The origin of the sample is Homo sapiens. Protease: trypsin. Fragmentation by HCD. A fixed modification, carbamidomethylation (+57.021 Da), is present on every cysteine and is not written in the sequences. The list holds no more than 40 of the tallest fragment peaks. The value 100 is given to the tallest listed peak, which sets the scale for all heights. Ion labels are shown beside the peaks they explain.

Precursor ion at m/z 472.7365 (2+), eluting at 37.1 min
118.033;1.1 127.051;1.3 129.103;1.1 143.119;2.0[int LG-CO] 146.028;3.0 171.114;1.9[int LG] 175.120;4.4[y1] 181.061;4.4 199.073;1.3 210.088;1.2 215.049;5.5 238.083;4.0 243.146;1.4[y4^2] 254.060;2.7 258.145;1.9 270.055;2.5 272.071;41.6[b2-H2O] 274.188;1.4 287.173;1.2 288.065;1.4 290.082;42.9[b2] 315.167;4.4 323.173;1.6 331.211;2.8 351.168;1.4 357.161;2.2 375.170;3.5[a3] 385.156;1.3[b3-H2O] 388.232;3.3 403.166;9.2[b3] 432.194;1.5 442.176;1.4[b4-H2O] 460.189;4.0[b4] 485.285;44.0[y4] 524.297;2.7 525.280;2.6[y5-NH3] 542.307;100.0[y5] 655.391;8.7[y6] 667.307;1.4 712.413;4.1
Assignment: (carb)-MDLGPGRR
ID confidence: very low
Lower-ranked matches: none in contention